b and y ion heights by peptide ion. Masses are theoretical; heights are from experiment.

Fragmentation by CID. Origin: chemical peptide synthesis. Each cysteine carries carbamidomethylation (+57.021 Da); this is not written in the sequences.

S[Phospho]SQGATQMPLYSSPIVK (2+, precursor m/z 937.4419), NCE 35
383.0963 2 b_3
440.1177 1 b_4
456.3181 10 y_4
511.1548 2 b_5
543.3501 9 y_5
612.2025 2 b_6
630.3821 21 y_6
631.8443 4 y_11^2+
740.2610 2 b_7
746.3974 4 y_14^2+
793.4454 16 y_7
810.4267 9 y_15^2+
853.9427 5 y_16^2+
871.3016 21 b_8
906.5295 3 y_8
1003.5823 100 y_9
1081.4384 1 b_10
1134.6228 38 y_10
1244.5017 4 b_11
1262.6813 13 y_11
1331.5337 1 b_12
1363.7290 23 y_12
1418.5658 1 b_13
1434.7661 3 y_13
1491.7876 16 y_14
1628.7026 1 b_15
1727.7710 2 b_16

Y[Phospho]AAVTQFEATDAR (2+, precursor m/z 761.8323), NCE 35
246.1561 5 y_2
315.0740 17 b_2
361.1830 7 y_3
386.1112 35 b_3
462.2307 11 y_4
469.2223 3 y_8^2+
485.1796 23 b_4
519.7462 3 y_9^2+
533.2678 16 y_5
569.2804 3 y_10^2+
586.2272 9 b_5
604.7990 13 y_11^2+
640.3175 1 y_12^2+
662.3104 19 y_6
714.2858 16 b_6
809.3788 33 y_7
861.3542 11 b_7
937.4374 22 y_8
990.3969 10 b_8
1038.4851 100 y_9
1061.4340 7 b_9
1137.5535 20 y_10
1162.4817 6 b_10
1208.5906 4 y_11
1277.5085 8 b_11
1279.6277 1 y_12
1348.5457 4 b_12

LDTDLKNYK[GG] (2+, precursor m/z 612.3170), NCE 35
229.1183 16 b_2
261.1557 44 y_1
330.1660 7 b_3
343.6896 3 b_6^2+
390.2242 15 y_5^2+
424.2191 23 y_2
445.1929 21 b_4
447.7376 7 y_6^2+
482.2427 9 b_8^2+
498.2614 100 y_7^2+
538.2620 43 y_3
555.7749 71 y_8^2+
558.2770 88 b_5
666.3569 50 y_4
686.3719 15 b_6
779.4410 38 y_5
800.4149 11 b_7
894.4680 18 y_6
963.4782 43 b_8
995.5156 24 y_7
1110.5426 3 y_8

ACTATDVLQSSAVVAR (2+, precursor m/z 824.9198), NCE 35
246.1561 10 y_2
333.1227 2 b_3
345.2245 41 y_3
404.1598 2 b_4
444.2929 26 y_4
505.2075 6 b_5
515.3300 30 y_5
602.3621 44 y_6
620.2344 14 b_6
623.3435 1 y_12^2+
658.8621 2 y_13^2+
689.3940 82 y_7
709.3859 16 y_14^2+
719.3029 38 b_7
789.4012 7 y_15^2+
817.4526 70 y_8
832.3869 9 b_8
930.5367 100 y_9
960.4455 38 b_9
1029.6051 36 y_10
1047.4775 22 b_10
1134.5095 18 b_11
1144.6321 31 y_11
1205.5466 16 b_12
1245.6797 32 y_12
1304.6151 45 b_13
1316.7168 13 y_13
1403.6835 36 b_14
1417.7645 11 y_14
1474.7206 9 b_15

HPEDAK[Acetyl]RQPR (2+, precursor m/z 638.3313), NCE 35
235.1190 22 b_2
272.1717 7 y_2
364.1616 9 b_3
399.2407 39 y_6^2+
400.2303 24 y_3
438.7198 6 b_7^2+
456.7541 55 y_7^2+
479.1885 42 b_4
502.7491 4 b_8^2+
521.2755 56 y_8^2+
551.2755 24 b_9^2+
556.3314 5 y_4
569.8018 76 y_9^2+
720.3311 2 b_6
726.4370 7 y_5
797.4741 100 y_6
876.4323 19 b_7
912.5010 38 y_7
1004.4908 8 b_8
1101.5436 3 b_9

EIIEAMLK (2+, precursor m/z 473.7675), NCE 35
147.1128 12 y_1
243.1339 45 b_2
260.1969 37 y_2
352.7042 88 y_6^2+
356.2180 2 b_3
391.2374 91 y_3
462.2745 93 y_4
556.2977 2 b_5
591.3171 100 y_5
687.3382 3 b_6
704.4011 42 y_6
800.4222 3 b_7

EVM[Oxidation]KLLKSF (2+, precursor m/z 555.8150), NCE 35
166.0863 12 y_1
253.1183 88 y_2
381.2133 75 y_3
441.7595 75 y_7^2+
473.2755 100 b_8^2+
491.2937 50 y_8^2+
494.2973 38 y_4
504.2487 12 b_4
607.3813 25 y_5
617.3327 25 b_5
730.4167 50 b_6
735.4763 25 y_6
858.5117 50 b_7
882.5117 38 y_7

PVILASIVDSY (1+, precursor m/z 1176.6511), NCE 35
423.2966 19 b_4
483.2086 1 y_4
494.3337 50 b_5
581.3657 41 b_6
683.3246 4 y_6
694.4498 37 b_7
754.3618 6 y_7
793.5182 86 b_8
867.4458 14 y_8
908.5452 80 b_9
980.5299 6 y_9
995.5771 100 b_10